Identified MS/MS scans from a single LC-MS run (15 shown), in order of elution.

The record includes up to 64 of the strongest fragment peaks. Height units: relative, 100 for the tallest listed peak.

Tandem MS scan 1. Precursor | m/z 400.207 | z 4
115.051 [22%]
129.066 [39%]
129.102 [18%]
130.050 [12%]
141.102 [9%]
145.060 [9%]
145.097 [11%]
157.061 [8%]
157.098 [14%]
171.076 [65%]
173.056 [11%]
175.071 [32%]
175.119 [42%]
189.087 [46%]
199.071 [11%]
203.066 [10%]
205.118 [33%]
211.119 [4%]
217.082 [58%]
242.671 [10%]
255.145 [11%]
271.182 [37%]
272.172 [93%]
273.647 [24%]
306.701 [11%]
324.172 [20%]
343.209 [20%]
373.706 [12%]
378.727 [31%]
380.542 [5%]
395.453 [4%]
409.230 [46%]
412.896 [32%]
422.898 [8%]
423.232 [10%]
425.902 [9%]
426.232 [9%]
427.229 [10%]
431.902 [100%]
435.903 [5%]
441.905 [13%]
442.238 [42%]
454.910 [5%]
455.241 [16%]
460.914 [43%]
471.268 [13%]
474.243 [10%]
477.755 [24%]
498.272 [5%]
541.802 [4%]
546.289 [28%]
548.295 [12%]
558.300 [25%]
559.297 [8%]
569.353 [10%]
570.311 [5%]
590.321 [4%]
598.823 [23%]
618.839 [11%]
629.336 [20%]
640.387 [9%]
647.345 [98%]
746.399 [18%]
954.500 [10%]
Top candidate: TDSPK[+114.0429]AHVTHHPR via the M+1 peak - 0.99
Modifications: a diglycine remnant of ubiquitin on K5; Formula: C67H105N25O21; Share of listed intensity explained: 53%; Bond coverage: 11 of 12; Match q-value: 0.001
Assigned peaks: y1 175.119, y2 272.172, y3 409.230, y3²⁺ 205.118, y4 546.289, y4²⁺ 273.647, y5²⁺ 324.172, y6 746.399, y6²⁺ 373.706, y7²⁺ 442.238, y8 954.500, y8²⁺ 477.755, y9²⁺ 598.823, y10³⁺ 431.902, y11³⁺ 460.914, b2 217.082, y2-NH3 255.145, b2-H2O 199.071, a2 189.087, prec-H2O⁴⁺ 395.453, internal DS-CO 175.071, internal DS 203.066, internal SPK[+114.0429] 427.229, internal PK[+114.0429]AH 548.295

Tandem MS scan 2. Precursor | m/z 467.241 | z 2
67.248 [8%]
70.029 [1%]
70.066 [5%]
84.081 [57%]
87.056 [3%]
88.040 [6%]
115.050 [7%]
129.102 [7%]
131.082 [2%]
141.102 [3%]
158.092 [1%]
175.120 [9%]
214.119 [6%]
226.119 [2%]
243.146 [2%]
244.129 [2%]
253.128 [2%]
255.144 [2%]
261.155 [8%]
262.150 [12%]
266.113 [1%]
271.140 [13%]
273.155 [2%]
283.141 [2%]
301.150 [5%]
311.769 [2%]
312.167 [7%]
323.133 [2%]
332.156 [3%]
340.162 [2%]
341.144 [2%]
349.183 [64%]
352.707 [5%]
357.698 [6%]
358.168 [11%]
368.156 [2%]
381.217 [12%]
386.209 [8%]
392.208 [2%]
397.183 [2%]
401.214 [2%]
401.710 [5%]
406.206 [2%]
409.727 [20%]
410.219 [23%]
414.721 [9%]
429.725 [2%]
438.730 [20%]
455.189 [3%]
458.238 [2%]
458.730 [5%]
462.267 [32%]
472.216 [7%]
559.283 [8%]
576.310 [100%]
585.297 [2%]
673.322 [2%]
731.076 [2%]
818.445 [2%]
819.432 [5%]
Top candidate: DK[+114.0429]NISSR - 0.99
Modifications: a diglycine remnant of ubiquitin on K2; Formula: C36H64N14O15; Share of listed intensity explained: 54%; Bond coverage: 6 of 6; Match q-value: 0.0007; Peptide ends: one end was not made by the enzyme
Assigned peaks: y1 175.120, y2 262.150, y3 349.183, y4 462.267, y5 576.310, y6 818.445, y6²⁺ 409.727, b2 358.168, b3 472.216, b4 585.297, y1-NH3 158.092, y3-NH3 332.156, y5-NH3 559.283, y6-NH3²⁺ 401.214, b2-H2O 340.162, b2-NH3 341.144, b3-NH3 455.189, a1 88.040, prec-H2O²⁺ 458.238, prec-NH3²⁺ 458.730, N immonium 87.056

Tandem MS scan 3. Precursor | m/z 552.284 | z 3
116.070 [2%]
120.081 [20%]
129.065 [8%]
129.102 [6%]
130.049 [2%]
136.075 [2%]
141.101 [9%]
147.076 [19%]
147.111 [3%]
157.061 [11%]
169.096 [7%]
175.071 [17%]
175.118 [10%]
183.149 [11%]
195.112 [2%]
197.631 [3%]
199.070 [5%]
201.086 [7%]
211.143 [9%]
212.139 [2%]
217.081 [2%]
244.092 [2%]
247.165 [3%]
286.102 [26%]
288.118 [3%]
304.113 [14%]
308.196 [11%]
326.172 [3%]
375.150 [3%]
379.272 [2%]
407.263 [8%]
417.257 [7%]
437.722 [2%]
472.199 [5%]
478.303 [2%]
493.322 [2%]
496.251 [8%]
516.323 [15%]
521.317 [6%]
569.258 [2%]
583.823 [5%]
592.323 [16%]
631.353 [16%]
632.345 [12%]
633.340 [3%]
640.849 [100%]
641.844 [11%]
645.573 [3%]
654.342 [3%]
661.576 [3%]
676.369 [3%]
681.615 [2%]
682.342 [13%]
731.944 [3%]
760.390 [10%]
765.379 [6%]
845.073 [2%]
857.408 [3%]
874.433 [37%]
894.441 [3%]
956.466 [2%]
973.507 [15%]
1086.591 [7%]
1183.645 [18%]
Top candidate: SSEAPPLVNEDVK[+114.0429]R - 0.99
Modifications: a diglycine remnant of ubiquitin on K13; Formula: C69H115N21O26; Share of listed intensity explained: 80%; Bond coverage: 12 of 13; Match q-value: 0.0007; Peptide ends: one end was not made by the enzyme
Assigned peaks: y1 175.118, y2 417.257, y3 516.323, y4 631.353, y5 760.390, y6 874.433, y6²⁺ 437.722, y7 973.507, y8 1086.591, y9 1183.645, y9²⁺ 592.323, y10²⁺ 640.849, y11²⁺ 676.369, b2 175.071, b3 304.113, b4 375.150, b5 472.199, b6 569.258, b7 682.342, y6-NH3 857.408, y7-NH3 956.466, y10-NH3²⁺ 632.345, b2-H2O 157.061, b3-H2O 286.102, a2 147.076, a7 654.342, internal AP-CO 141.101, internal AP 169.096, internal PL-CO 183.149, internal PP 195.112, internal SE-H2O 199.070, internal EA 201.086, internal PL 211.143, internal SE 217.081, internal NE 244.092, internal SEA 288.118, internal PPL 308.196, internal PPLV 407.263

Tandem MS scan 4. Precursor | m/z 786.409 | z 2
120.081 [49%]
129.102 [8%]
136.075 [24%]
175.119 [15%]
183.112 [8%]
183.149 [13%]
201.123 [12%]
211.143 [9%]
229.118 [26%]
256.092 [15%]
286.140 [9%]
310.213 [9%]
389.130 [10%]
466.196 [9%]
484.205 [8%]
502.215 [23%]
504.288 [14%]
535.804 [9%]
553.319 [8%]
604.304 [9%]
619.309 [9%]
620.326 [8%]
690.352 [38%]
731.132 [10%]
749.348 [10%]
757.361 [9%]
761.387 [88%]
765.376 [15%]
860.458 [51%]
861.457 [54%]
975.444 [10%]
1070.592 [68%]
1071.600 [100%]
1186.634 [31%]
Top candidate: LN[+0.9840]GTDPIVAADSK[+114.0429]R - 0.90
Modifications: deamidation on N2 and a diglycine remnant of ubiquitin on K13; Formula: C65H110N20O25; Share of listed intensity explained: 59%; Bond coverage: 9 of 13
Assigned peaks: y1 175.119, y3 504.288, y4 619.309, y5 690.352, y6 761.387, y7 860.458, y9 1070.592, y9²⁺ 535.804, b2 229.118, b3 286.140, b5 502.215, b5-H2O 484.205, a2 201.123, internal PI-CO 183.149, internal PI 211.143, internal PIV 310.213, internal N[+0.9840]GTD 389.130, y7 iso1 861.457

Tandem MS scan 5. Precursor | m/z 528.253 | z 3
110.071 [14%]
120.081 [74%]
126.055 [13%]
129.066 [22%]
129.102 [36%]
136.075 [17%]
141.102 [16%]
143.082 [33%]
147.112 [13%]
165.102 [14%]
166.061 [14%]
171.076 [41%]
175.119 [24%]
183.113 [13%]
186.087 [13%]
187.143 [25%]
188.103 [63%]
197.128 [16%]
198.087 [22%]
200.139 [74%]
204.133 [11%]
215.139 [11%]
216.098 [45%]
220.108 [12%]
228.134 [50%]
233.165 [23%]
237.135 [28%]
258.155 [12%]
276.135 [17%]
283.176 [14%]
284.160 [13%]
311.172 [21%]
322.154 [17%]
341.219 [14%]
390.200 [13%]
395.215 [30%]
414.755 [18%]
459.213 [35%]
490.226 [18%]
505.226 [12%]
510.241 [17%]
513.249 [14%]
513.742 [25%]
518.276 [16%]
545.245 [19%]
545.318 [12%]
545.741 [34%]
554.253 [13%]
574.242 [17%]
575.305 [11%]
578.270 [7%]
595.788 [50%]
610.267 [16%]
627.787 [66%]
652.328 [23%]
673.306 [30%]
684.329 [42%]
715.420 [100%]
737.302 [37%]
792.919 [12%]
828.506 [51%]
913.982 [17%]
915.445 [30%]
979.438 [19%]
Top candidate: NTLFQK[+114.0429]YDHM[+15.9949]R - 0.99
Modifications: a diglycine remnant of ubiquitin on K6 and oxidation on M10; Formula: C68H103N21O21S; Share of listed intensity explained: 48%; Bond coverage: 9 of 10; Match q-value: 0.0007; Peptide ends: one end was not made by the enzyme
Assigned peaks: y1 175.119, y2 322.154, y3 459.213, y4 574.242, y5 737.302, y6 979.438, y6²⁺ 490.226, y7²⁺ 554.253, y8²⁺ 627.787, y9²⁺ 684.329, b2 216.098, y2-CH4SO 258.155, y3-CH4SO 395.215, y4-CH4SO 510.241, y5-CH4SO 673.306, y6-CH4SO 915.445, y7-H2O²⁺ 545.245, y7-NH3²⁺ 545.741, y8-CH4SO²⁺ 595.788, y9-CH4SO²⁺ 652.328, b2-H2O 198.087, b3-H2O 311.172, a2 188.103, H immonium 110.071, F immonium 120.081, Y immonium 136.075

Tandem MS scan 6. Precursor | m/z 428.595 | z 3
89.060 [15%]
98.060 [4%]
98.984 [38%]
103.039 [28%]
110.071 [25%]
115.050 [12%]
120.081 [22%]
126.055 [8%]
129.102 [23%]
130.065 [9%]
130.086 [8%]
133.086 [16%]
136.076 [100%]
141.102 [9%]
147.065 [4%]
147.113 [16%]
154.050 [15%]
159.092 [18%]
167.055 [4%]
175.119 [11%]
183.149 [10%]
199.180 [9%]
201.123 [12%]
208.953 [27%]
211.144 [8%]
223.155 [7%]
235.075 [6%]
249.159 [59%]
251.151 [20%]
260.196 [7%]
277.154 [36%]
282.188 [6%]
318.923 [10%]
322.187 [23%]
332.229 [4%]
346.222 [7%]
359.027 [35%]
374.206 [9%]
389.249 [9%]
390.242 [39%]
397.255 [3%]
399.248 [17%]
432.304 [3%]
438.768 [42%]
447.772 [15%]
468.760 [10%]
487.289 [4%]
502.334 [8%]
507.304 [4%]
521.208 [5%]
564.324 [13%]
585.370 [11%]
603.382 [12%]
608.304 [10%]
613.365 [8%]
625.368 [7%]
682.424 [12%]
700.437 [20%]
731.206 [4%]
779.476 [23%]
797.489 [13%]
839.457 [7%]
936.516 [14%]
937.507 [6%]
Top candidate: YLIPPPTK[+114.0429]IK - 0.99
Modifications: a diglycine remnant of ubiquitin on K8; Formula: C62H102N14O15; Share of listed intensity explained: 48%; Bond coverage: 8 of 9; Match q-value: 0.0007; Peptide ends: one end was not made by the enzyme
Assigned peaks: y1 147.113, y2 260.196, y3 502.334, y4 603.382, y5 700.437, y6 797.489, y6²⁺ 399.248, y7²⁺ 447.772, b2 277.154, b3 390.242, b4 487.289, y1-H2O 129.102, y1-NH3 130.086, y4-H2O 585.370, y5-H2O 682.424, y6-H2O 779.476, y7-H2O²⁺ 438.768, a2 249.159, internal IP-CO 183.149, internal IP 211.144, Y immonium 136.076

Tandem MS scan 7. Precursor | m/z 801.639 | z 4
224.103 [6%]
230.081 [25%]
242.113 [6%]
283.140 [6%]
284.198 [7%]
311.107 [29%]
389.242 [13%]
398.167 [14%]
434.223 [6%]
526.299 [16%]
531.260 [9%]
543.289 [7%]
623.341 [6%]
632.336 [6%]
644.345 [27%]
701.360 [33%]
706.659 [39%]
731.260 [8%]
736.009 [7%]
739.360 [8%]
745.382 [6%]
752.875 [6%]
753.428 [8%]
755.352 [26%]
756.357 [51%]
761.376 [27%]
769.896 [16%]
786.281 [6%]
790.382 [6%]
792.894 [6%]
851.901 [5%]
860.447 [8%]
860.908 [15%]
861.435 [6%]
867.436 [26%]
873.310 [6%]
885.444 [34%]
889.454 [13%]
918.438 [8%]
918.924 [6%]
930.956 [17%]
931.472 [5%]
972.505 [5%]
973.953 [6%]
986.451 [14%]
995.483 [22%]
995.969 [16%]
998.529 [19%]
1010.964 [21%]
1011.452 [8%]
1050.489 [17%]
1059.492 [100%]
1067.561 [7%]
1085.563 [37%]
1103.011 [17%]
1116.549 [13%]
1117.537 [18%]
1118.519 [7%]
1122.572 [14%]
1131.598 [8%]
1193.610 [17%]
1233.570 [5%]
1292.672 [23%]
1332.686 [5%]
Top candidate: KAEAMLGPSLSPGQDSEGDSSYK[+114.0429]NIHLEK via the M+1 peak - 0.99
Modifications: a diglycine remnant of ubiquitin on K23; Formula: C135H216N38O50S; Share of listed intensity explained: 53%; Bond coverage: 15 of 28; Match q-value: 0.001
Assigned peaks: y3 389.242, y4 526.299, y6 753.428, y9²⁺ 623.341, y10 1332.686, y12²⁺ 752.875, y14²⁺ 860.908, y15²⁺ 918.438, y17²⁺ 1010.964, y18²⁺ 1059.492, y18³⁺ 706.659, y19²⁺ 1103.011, b5 531.260, b6 644.345, b7 701.360, b9 885.444, b10 998.529, b11 1085.563, b11²⁺ 543.289, y14-H2O²⁺ 851.901, y16-NH3²⁺ 973.953, y18-H2O²⁺ 1050.489, b9-H2O 867.436, b9-H2O²⁺ 434.223, b11-H2O 1067.561, internal GPS-H2O 224.103, internal GPS 242.113, internal PGQ 283.140, internal PGQD 398.167

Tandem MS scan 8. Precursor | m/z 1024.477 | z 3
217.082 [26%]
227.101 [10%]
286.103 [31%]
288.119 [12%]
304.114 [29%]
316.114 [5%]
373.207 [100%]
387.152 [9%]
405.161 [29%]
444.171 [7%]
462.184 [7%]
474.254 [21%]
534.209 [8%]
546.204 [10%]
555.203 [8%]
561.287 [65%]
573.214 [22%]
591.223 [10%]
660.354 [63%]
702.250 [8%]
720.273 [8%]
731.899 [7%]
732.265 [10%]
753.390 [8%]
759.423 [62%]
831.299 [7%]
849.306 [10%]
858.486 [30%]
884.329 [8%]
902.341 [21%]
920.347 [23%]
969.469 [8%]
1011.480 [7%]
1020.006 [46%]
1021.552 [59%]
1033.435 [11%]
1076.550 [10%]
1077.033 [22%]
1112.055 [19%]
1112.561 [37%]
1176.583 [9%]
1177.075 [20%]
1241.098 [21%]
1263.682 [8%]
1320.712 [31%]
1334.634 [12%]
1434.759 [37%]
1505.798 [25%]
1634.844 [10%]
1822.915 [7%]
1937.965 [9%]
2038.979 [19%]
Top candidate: TSDTGEEEAITN[+0.9840]STEANGK[+114.0429]YVVVSTPEK - 0.90
Modifications: deamidation on N12 and a diglycine remnant of ubiquitin on K19; Formula: C127H203N33O55; Share of listed intensity explained: 92%; Bond coverage: 22 of 27
Assigned peaks: y3 373.207, y4 474.254, y5 561.287, y6 660.354, y7 759.423, y8 858.486, y9 1021.552, y10 1263.682, y11 1320.712, y12 1434.759, y13 1505.798, y13²⁺ 753.390, y14 1634.844, y16 1822.915, y17 1937.965, y17²⁺ 969.469, y18 2038.979, y18²⁺ 1020.006, y19²⁺ 1076.550, y20²⁺ 1112.055, y21²⁺ 1176.583, y22²⁺ 1241.098, b3 304.114, b4 405.161, b5 462.184, b6 591.223, b7 720.273, b8 849.306, b9 920.347, b10 1033.435, y18-NH3²⁺ 1011.480, b3-H2O 286.103, b4-H2O 387.152, b5-H2O 444.171, b6-H2O 573.214, b7-H2O 702.250, b8-H2O 831.299, b9-H2O 902.341, internal DT 217.082, internal PE 227.101, internal TGE 288.119, internal GEE 316.114, y20²⁺ iso1 1112.561, y21²⁺ iso1 1177.075

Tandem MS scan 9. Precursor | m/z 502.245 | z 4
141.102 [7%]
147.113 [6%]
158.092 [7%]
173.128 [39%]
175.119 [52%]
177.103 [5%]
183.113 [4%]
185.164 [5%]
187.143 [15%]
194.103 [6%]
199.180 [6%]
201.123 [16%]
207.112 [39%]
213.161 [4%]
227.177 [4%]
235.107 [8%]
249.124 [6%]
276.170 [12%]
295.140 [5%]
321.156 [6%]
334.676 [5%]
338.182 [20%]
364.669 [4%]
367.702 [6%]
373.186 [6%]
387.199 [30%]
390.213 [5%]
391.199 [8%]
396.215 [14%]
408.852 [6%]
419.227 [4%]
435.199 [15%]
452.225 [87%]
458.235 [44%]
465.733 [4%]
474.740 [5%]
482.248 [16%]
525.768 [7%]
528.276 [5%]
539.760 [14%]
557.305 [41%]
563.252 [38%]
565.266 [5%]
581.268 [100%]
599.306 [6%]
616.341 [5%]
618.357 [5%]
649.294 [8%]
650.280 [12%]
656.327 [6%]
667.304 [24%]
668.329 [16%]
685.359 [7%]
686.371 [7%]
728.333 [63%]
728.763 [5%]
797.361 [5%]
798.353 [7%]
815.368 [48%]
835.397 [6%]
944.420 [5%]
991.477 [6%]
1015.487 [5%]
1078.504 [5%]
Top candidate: KFN[+0.9840]GDSK[+114.0429]VSISFENYR - 0.90
Modifications: deamidation on N3 and a diglycine remnant of ubiquitin on K7; Formula: C88H132N24O30; Share of listed intensity explained: 63%; Bond coverage: 12 of 15
Assigned peaks: y1 175.119, y2 338.182, y3 452.225, y4 581.268, y5 728.333, y5²⁺ 364.669, y6 815.368, y8 1015.487, b2 276.170, b3 391.199, b5 563.252, b6 650.280, b8 991.477, b9 1078.504, b9²⁺ 539.760, y1-NH3 158.092, y2-NH3 321.156, y3-NH3 435.199, y6-H2O 797.361, y6-NH3 798.353, b3-H2O 373.186, internal SI-CO 173.128, internal SI-H2O 183.113, internal SI 201.123, internal SF-CO 207.112, internal SF 235.107

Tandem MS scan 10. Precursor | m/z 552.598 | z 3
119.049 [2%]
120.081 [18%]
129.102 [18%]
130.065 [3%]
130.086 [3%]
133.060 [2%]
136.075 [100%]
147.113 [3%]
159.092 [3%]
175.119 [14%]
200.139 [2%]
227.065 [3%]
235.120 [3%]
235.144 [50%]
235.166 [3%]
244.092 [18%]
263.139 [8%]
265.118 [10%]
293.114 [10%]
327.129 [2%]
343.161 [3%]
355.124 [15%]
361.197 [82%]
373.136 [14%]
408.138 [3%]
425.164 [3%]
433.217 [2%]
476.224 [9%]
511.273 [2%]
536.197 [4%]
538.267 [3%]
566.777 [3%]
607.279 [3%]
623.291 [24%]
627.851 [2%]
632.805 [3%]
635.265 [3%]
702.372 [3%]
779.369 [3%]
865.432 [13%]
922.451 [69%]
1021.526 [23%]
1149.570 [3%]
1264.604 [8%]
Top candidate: VYEDQVGK[+114.0429]FDWR - 0.99
Modifications: a diglycine remnant of ubiquitin on K8; Formula: C75H106N20O23; Share of listed intensity explained: 89%; Bond coverage: 10 of 11; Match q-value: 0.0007; Peptide ends: one end was not made by the enzyme
Assigned peaks: y1 175.119, y2 361.197, y3 476.224, y4 623.291, y5 865.432, y5²⁺ 433.217, y6 922.451, y7 1021.526, y8 1149.570, y9 1264.604, y9²⁺ 632.805, b2 263.139, b5 635.265, y8-NH3²⁺ 566.777, a2 235.144, internal DQ 244.092, internal YE-CO 265.118, internal YE 293.114, internal DQV 343.161, internal EDQ-H2O 355.124, internal EDQ 373.136, internal YED 408.138, internal YEDQ 536.197, F immonium 120.081, Y immonium 136.075, W immonium 159.092

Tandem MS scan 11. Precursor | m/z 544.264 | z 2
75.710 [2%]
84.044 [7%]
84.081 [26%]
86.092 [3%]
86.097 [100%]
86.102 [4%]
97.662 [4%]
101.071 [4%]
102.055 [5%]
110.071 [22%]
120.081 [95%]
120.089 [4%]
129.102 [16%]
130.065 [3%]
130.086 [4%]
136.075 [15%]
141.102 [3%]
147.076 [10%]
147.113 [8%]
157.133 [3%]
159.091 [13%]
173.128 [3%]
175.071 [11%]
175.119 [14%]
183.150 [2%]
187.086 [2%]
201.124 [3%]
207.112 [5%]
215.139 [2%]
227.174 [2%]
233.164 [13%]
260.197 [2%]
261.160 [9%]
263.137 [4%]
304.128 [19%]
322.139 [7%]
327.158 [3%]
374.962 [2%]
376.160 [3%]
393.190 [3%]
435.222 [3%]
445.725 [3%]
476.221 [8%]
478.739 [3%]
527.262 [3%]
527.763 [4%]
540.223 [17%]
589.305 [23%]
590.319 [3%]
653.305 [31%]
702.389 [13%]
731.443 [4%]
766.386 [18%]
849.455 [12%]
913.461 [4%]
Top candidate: SSFLIM[+15.9949]W[+31.9898]R - 0.90
Modifications: oxidation on M6 and dioxidation on W7; Formula: C49H74N12O14S; Share of listed intensity explained: 70%; Bond coverage: 6 of 7; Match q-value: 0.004
Assigned peaks: y1 175.119, y2 393.190, y3 540.223, y4 653.305, y4²⁺ 327.158, y5 766.386, y6 913.461, b2 175.071, b3 322.139, b4 435.222, y2-NH3 376.160, y4-CH4SO 589.305, y5-CH4SO 702.389, y6-CH4SO 849.455, b3-H2O 304.128, a2 147.076, internal LI 227.174, internal FL-CO 233.164, internal FL 261.160, L/I immonium 86.097, F immonium 120.081, W immonium 159.091

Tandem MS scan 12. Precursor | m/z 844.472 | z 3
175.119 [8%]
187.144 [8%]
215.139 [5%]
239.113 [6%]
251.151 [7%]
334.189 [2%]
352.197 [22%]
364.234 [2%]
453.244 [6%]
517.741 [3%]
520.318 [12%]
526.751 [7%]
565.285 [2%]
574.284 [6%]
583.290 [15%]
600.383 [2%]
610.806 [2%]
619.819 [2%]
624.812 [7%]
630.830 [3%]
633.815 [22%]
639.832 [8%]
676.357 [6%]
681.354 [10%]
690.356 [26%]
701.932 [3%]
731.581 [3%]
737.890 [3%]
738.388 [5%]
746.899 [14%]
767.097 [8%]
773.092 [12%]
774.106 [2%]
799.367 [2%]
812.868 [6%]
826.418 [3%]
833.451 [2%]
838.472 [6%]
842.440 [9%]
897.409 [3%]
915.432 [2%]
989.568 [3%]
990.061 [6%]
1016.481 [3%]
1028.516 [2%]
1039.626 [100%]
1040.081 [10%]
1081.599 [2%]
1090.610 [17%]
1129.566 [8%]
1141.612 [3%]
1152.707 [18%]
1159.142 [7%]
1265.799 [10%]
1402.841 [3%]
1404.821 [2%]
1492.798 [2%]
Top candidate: TLHTTASNW[+3.9949]LHLIPQTLSPLKR - 0.85
Modifications: oxidation to kynurenine on W9; Formula: C114H187N33O32; Share of listed intensity explained: 79%; Bond coverage: 11 of 21; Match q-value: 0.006
Assigned peaks: y1 175.119, y5 600.383, y9 1039.626, y9²⁺ 520.318, y10 1152.707, y11 1265.799, y12 1402.841, y12²⁺ 701.932, y17²⁺ 989.568, y18²⁺ 1040.081, y19²⁺ 1090.610, y20²⁺ 1159.142, y20³⁺ 773.092, b2 215.139, b3 352.197, b4 453.244, b9 1016.481, b10 1129.566, b10²⁺ 565.285, b11²⁺ 633.815, b12²⁺ 690.356, b13 1492.798, b13²⁺ 746.899, y19-H2O²⁺ 1081.599, b3-H2O 334.189, b11-H2O²⁺ 624.812, b12-H2O²⁺ 681.354, b13-H2O²⁺ 737.890, b13-NH3²⁺ 738.388, a2 187.144, prec-H2O³⁺ 838.472, internal HT 239.113, internal LH 251.151, internal LHL 364.234, y17²⁺ iso1 990.061

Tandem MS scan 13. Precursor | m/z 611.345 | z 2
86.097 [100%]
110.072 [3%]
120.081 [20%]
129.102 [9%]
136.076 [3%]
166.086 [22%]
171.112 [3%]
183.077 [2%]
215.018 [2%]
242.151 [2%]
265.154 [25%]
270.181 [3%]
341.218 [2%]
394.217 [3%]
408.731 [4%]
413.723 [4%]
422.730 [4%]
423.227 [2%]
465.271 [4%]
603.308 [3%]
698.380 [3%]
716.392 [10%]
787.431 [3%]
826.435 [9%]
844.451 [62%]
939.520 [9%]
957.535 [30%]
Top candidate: K[+114.0429]TGTTIAGLVF - 0.99
Modifications: a diglycine remnant of ubiquitin on K1; Formula: C55H92N14O17; Share of listed intensity explained: 92%; Bond coverage: 6 of 10; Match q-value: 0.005; Peptide ends: one end was not made by the enzyme
Assigned peaks: y1 166.086, y2 265.154, b5 603.308, b6 716.392, b7 787.431, b7²⁺ 394.217, b8 844.451, b8²⁺ 422.730, b9 957.535, b6-H2O 698.380, b8-H2O 826.435, b8-H2O²⁺ 413.723, b9-H2O 939.520, internal GL 171.112, internal IAG 242.151, internal GLV 270.181, internal AGLV 341.218, L/I immonium 86.097, F immonium 120.081

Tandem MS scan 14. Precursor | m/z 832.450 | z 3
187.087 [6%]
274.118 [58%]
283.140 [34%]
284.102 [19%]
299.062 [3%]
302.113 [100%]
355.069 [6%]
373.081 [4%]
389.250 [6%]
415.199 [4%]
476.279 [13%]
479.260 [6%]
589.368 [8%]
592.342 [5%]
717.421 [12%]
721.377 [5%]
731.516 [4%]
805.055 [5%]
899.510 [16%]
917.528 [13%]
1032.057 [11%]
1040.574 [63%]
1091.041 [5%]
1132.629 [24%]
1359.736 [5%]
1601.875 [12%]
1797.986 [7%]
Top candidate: DWLPGQPVLENLSQSIQLSK[+114.0429]K via the M+1 peak - 0.98
Modifications: a diglycine remnant of ubiquitin on K20; Formula: C111H180N30O35; Share of listed intensity explained: 91%; Bond coverage: 11 of 20; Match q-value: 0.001
Assigned peaks: y2 389.250, y3 476.279, y4 589.368, y5 717.421, y7 917.528, y9 1132.629, y11 1359.736, y13 1601.875, y15 1797.986, y15²⁺ 899.510, y18²⁺ 1040.574, b2 302.113, b3 415.199, y18-NH3²⁺ 1032.057, b2-H2O 284.102, a2 274.118, internal PGQ 283.140, internal PGQPV 479.260, internal PGQPVL 592.342

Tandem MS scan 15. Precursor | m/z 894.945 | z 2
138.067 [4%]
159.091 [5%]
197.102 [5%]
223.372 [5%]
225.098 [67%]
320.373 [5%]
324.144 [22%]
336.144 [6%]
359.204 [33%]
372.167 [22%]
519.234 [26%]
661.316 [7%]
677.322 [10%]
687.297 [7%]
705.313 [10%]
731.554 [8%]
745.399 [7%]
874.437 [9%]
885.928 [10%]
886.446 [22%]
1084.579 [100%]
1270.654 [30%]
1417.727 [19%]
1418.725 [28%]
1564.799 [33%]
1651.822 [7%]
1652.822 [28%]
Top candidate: HSFFWPLEWTVPSR - 0.99
Modifications: none; Formula: C88H117N21O20; Share of listed intensity explained: 78%; Bond coverage: 8 of 13; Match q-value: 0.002; Peptide ends: one end was not made by the enzyme
Assigned peaks: y3 359.204, y6 745.399, y7 874.437, y9 1084.579, y10 1270.654, y11 1417.727, y12 1564.799, y13 1651.822, b2 225.098, b3 372.167, b4 519.234, b5 705.313, b5-H2O 687.297, a2 197.102, a5 677.322, W immonium 159.091, y11 iso1 1418.725

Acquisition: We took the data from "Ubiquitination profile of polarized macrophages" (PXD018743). Taxonomy: Mus musculus. Experimental condition: material: macrophages; treatment: vehicle (PBS); extract: K-ε-GG ubiquitin remnant peptide enrichment. enzyme=trypsin. Fragmentation was carried out by HCD, with Q Exactive as the instrument.